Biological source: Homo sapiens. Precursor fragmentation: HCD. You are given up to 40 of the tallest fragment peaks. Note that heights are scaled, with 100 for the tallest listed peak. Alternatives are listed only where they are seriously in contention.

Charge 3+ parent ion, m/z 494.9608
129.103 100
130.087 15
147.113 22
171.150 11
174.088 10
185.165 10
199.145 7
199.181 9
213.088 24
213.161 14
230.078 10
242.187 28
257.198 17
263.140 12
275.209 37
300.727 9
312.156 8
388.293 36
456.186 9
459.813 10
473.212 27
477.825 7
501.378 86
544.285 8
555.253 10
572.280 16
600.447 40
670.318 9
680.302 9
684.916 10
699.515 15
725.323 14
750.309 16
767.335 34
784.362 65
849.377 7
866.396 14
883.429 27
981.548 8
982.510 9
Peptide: NSDRVPDVVLIKK
Probability correct: 0.99
Mass error: +2.7 ppm
Intensity explained: 86%
Cleavages seen: 9 of 12
Species: Homo sapiens
Peak labels: y1-H2O (129.103), y1-NH3 (130.087), y1 (147.113), internal VV-CO (171.150), a2 (174.088), internal VL-CO (185.165), internal VV (199.145), internal PD (213.088), internal VL (213.161), internal IK (242.187), y2-H2O (257.198), y2 (275.209), y5++ (300.727), internal VPD (312.156), y3 (388.293), b4-NH3 (456.186), b4 (473.212), y4 (501.378), a5 (544.285), b5-NH3 (555.253), b5 (572.280), y5 (600.447), y12++ (684.916), y6 (699.515), b7-NH3 (767.335), b7 (784.362), b8-NH3 (866.396), b8 (883.429)